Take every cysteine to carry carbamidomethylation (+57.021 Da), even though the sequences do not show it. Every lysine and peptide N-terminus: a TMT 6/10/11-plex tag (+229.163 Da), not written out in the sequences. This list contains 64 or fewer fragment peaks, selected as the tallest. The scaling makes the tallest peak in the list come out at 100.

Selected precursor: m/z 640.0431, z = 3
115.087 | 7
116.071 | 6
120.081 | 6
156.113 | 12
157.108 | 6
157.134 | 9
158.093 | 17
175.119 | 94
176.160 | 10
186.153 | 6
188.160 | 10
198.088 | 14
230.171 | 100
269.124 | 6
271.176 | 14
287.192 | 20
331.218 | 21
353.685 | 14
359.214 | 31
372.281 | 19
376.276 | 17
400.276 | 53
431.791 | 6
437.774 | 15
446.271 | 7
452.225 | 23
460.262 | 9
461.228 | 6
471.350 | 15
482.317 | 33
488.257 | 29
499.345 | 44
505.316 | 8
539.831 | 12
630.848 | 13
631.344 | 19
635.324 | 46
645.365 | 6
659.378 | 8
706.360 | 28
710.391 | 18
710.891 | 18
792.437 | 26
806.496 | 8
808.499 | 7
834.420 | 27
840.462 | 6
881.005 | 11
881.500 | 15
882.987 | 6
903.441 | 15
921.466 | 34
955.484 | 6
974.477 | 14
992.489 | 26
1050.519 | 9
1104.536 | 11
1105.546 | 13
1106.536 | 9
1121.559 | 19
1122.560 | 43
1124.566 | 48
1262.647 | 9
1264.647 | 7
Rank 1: GLVPEDDTKEK (high)
PTMs: only the fixed ones
Backbone bonds with an ion: 8 of 10
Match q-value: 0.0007
From protein: Splicing factor 3A subunit 1 (Sf3a1, Q8K4Z5)
Residues: 532-542
Species: Mus musculus
Observed mass: 1917.107 Da
Order taken from the database: P4-D6
Explained peaks:
115.087 | 7 [unknown]
116.071 | 6 [unknown]
120.081 | 6 [unknown]
156.113 | 12 [unknown]
157.108 | 6 [unknown]
157.134 | 9 [unknown]
158.093 | 17 [unknown]
175.119 | 94 [unknown]
176.160 | 10 [unknown]
186.153 | 6 [unknown]
188.160 | 10 [unknown]
198.088 | 14 [unknown]
230.171 | 100 [cleaved tag]
269.124 | 6 [unknown]
271.176 | 14 [unknown]
287.192 | 20 [b1]
331.218 | 21 [unknown]
353.685 | 14 [unknown]
359.214 | 31 [unknown]
372.281 | 19 [a2]
376.276 | 17 [y1]
400.276 | 53 [b2]
431.791 | 6 [y3 2+]
437.774 | 15 [unknown]
446.271 | 7 [unknown]
452.225 | 23 [unknown]
460.262 | 9 [unknown]
461.228 | 6 [unknown]
471.350 | 15 [a3]
482.317 | 33 [y4 2+]
488.257 | 29 [unknown]
499.345 | 44 [b3]
505.316 | 8 [y2]
539.831 | 12 [y5 2+]
630.848 | 13 [unknown]
631.344 | 19 [unknown]
635.324 | 46 [unknown]
645.365 | 6 [unknown]
659.378 | 8 [unknown]
706.360 | 28 [unknown]
710.391 | 18 [y8 2+]
710.891 | 18 [y8 2+ isotope]
792.437 | 26 [unknown]
806.496 | 8 [unknown]
808.499 | 7 [unknown]
834.420 | 27 [unknown]
840.462 | 6 [b6]
881.005 | 11 [unknown]
881.500 | 15 [unknown]
882.987 | 6 [unknown]
903.441 | 15 [unknown]
921.466 | 34 [unknown]
955.484 | 6 [unknown]
974.477 | 14 [unknown]
992.489 | 26 [unknown]
1050.519 | 9 [unknown]
1104.536 | 11 [unknown]
1105.546 | 13 [unknown]
1106.536 | 9 [unknown]
1121.559 | 19 [unknown]
1122.560 | 43 [unknown]
1124.566 | 48 [unknown]
1262.647 | 9 [unknown]
1264.647 | 7 [unknown]

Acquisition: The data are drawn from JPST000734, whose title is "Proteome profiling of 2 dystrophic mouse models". This one is from Mus musculus. Experimental condition: strain: C57BL/6 background; material: tibialis anterior muscle; health: mixed: healthy and Duchenne muscular dystrophy models; time: 16 weeks of age; multiplexed genotypes: wild type, mdx, mdx52 (3 mice each); fraction: IEF fraction 43. Digestion enzyme: trypsin. Recorded with HCD fragmentation (instrument: Q Exactive).